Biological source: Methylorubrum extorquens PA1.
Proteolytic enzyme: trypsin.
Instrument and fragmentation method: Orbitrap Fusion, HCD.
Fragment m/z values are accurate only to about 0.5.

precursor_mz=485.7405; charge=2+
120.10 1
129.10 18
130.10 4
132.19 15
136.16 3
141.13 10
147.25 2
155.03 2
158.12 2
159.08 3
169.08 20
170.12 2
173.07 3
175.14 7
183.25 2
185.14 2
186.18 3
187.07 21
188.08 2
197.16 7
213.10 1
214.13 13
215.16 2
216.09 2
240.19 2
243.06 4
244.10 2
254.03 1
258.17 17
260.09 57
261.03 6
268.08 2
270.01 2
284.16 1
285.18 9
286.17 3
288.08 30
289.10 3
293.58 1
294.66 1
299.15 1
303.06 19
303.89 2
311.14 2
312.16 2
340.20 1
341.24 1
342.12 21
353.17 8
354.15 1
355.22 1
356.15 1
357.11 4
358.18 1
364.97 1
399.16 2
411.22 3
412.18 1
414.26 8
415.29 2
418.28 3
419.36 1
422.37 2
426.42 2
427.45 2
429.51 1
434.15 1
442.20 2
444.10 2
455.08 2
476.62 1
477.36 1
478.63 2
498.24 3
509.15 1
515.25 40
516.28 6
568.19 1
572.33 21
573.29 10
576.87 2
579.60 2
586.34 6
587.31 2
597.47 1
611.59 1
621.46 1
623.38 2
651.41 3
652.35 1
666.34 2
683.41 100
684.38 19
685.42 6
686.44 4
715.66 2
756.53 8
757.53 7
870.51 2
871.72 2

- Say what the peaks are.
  {"158.12": "y1-NH3", "159.08": "imm. W", "175.14": "y1", "258.17": "y5++", "260.09": "a2", "285.18": "y3-H2O", "288.08": "b2", "303.06": "y3", "342.12": "y7++", "357.11": "a3", "418.28": "y4", "498.24": "y5-NH3", "515.25": "y5", "516.28": "y5 M+1", "586.34": "y6", "587.31": "y6 M+1", "683.41": "y7", "684.38": "y7 M+1"}

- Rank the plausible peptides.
  TWPAPDGAR
Conf.: 99%

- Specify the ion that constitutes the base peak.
  The ion observed at m/z 683.41 is y7. It represents the last 7 residues (PAPDGAR), charge 1+.

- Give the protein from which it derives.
  Succinate dehydrogenase iron-sulfur subunit (sdhB, Q84FZ2), residues 17 to 25.